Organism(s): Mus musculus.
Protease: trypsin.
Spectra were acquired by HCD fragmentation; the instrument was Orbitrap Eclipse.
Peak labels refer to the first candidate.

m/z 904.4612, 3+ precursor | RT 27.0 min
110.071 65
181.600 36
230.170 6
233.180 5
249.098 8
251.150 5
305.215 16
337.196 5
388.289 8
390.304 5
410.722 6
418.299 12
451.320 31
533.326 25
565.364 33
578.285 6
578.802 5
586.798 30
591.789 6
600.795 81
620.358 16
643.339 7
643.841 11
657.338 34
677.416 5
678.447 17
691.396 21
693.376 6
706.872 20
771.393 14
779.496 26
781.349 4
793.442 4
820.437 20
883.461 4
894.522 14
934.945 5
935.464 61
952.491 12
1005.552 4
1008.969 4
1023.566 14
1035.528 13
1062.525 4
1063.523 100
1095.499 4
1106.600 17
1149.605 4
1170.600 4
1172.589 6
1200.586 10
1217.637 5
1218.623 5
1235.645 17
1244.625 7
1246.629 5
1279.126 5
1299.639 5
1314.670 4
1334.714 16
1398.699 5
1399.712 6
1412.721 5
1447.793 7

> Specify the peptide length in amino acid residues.
Peptide length = 18 residues.

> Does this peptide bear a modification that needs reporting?
Yes. What should be reported: a TMTpro tag on the N-terminus, oxidation on M12 and a TMTpro tag on K18.

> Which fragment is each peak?
1063.523 b7+
600.795 b8++
110.071 H immonium
935.464 b6+
657.338 b9++
565.364 y2+
451.320 y1+
779.496 y4+
533.326 b2+
691.396 b4+
820.437 b5+
706.872 b10++
1106.600 y7-CH4SO+
1235.645 y8-CH4SO+
678.447 y3+
1334.714 y9-CH4SO+
620.358 b3+
305.215 cleaved tag
894.522 y5+
1023.566 y6+
771.393 b11++
1035.528 a7+
418.299 b1+
1200.586 b8+
1447.793 y10-CH4SO+
591.789 b8-H2O++
1172.589 a8+
251.150 internal-HL
1299.639 y8+
390.304 a1+
1170.600 y7+
1005.552 y6-H2O+

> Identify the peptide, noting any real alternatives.
  (tmtpro)-LDSAEDQHLVEM(ox)EDTLNK(tmtpro) [0.99]

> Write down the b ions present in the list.
b1, b2, b3, b4, b5, b6, b7, b8, b9, b10 and b11.